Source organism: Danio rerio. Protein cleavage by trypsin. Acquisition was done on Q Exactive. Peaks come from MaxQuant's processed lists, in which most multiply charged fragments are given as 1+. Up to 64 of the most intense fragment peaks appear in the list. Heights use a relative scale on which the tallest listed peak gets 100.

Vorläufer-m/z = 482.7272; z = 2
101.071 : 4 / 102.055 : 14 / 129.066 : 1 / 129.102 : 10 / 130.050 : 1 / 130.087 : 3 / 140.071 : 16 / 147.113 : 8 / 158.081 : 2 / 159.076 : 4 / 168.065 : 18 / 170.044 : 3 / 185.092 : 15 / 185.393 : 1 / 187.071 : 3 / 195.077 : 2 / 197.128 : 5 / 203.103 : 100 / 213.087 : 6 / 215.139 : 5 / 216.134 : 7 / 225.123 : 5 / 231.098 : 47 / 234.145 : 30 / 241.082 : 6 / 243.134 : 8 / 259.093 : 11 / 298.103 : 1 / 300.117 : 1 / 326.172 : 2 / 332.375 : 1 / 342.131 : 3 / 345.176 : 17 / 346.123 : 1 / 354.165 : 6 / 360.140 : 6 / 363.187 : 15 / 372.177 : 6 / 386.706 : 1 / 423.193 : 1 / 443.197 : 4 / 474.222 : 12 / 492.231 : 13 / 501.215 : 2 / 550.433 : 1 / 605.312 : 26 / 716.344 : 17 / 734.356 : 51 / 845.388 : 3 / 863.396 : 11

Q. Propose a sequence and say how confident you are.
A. {"TEELEESK": "99%"}

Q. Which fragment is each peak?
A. 102.055 = E immonium, 129.102 = y1-H2O, 130.087 = y1-NH3, 147.113 = y1, 203.103 = a2, 213.087 = b2-H2O, 215.139 = internal EL-CO, 216.134 = y2-H2O, 225.123 = internal EL-H2O, 231.098 = b2, 234.145 = y2, 241.082 = internal EE-H2O, 243.134 = internal EL, 259.093 = internal EE, 342.131 = b3-H2O, 345.176 = y3-H2O, 346.123 = internal EES, 354.165 = internal EEL-H2O, 360.140 = b3, 363.187 = y3, 372.177 = internal EEL, 423.193 = y7-H2O++, 474.222 = y4-H2O, 492.231 = y4, 501.215 = internal EELE, 605.312 = y5, 716.344 = y6-H2O, 734.356 = y6, 845.388 = y7-H2O, 863.396 = y7

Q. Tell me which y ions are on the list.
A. y1, y2, y3, y4, y5, y6 and y7.

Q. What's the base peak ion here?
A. m/z: 203.103 | Ion: a2 | Description: the first 2 residues (TE), charge 1+, minus CO